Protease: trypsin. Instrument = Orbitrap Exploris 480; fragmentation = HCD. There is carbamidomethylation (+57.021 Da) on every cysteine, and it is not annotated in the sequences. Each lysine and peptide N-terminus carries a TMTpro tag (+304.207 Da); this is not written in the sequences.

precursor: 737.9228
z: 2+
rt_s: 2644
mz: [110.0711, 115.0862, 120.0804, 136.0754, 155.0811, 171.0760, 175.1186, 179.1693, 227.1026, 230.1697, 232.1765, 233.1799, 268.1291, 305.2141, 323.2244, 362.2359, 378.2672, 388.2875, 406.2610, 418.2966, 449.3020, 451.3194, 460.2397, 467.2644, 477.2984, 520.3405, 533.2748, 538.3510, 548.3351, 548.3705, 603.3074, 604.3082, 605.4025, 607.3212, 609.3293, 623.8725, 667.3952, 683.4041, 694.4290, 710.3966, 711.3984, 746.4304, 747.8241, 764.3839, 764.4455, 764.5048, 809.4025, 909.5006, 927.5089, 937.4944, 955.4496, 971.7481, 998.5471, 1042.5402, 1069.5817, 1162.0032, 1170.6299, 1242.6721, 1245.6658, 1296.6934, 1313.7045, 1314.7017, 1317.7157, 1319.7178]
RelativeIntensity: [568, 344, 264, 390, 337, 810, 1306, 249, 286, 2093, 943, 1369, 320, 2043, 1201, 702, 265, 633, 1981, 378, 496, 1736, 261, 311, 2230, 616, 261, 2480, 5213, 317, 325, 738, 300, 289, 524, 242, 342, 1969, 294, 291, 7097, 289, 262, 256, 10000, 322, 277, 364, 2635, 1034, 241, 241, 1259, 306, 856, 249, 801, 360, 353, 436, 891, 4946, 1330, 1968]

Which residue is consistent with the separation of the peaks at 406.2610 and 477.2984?
gap=71.0374; residue=alanine (A); residue mass=71.0371

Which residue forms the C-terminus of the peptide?
That is lysine (K).

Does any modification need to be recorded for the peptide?
The answer is no.

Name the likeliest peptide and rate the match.
TAAYPESK
Est. probability: 0.99

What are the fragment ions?
764.4455	y4
711.3984	b4
548.3351	b3
927.5089	y5
538.3510	y2
477.2984	b2
305.2141	intact tag
406.2610	b1
683.4041	a4
451.3194	y1
998.5471	y6
937.4944	b6
1069.5817	y7
520.3405	a3
449.3020	a2
136.0754	imm Y
909.5006	y5-18
667.3952	y3
746.4304	y4-18
227.1026	internal PE
378.2672	a1

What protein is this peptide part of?
Immunoglobulin heavy constant alpha 1 (IGHA1, P01876), residues 205 to 212.

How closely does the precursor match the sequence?
The theoretical m/z is 737.9235, which gives an error of -0.9 ppm.

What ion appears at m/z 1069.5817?
The peak at m/z 1069.5817 is assigned to y7, which represents the last 7 residues (AAYPESK), charge 1+.

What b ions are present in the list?
b1, b2, b3, b4 and b6.